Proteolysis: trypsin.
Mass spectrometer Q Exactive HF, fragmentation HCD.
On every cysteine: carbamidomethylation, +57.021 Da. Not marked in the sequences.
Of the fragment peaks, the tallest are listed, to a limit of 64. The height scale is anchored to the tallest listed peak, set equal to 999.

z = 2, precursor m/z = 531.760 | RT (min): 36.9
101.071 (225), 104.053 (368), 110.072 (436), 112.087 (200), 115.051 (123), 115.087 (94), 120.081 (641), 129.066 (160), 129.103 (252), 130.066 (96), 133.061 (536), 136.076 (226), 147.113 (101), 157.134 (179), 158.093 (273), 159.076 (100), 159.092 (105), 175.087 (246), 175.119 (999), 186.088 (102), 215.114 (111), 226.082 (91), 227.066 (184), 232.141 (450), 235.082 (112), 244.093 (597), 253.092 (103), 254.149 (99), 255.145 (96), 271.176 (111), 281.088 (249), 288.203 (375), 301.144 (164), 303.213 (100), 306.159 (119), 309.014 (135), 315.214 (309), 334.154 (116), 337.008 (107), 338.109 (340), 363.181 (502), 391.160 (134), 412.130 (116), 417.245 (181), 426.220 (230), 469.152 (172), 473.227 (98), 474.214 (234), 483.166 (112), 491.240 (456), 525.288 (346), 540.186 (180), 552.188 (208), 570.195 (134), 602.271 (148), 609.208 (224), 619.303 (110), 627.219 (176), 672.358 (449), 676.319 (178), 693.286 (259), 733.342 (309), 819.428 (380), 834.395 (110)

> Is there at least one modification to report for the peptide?
No, there is none to report.

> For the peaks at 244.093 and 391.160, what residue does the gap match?
The interval measures 147.067 and matches phenylalanine (F), residue mass 147.068.

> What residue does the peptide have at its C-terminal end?
The residue is arginine (R).

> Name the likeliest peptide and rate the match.
DQFFVNHR
P(correct): 98%
Alternative assignments: none

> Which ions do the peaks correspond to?
101.07 imm. Q, 110.07 imm. H, 112.09 imm. R-NH3, 120.08 imm. F, 158.09 y1-NH3, 175.12 y1, 226.08 b2-H2O, 227.07 b2-NH3, 244.09 b2, 391.16 b3, 426.22 y3, 525.29 y4, 672.36 y5, 819.43 y6

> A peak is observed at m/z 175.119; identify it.
m/z 175.119, ion y1, the last residue (R), charge 1+.

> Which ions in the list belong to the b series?
b2 and b3.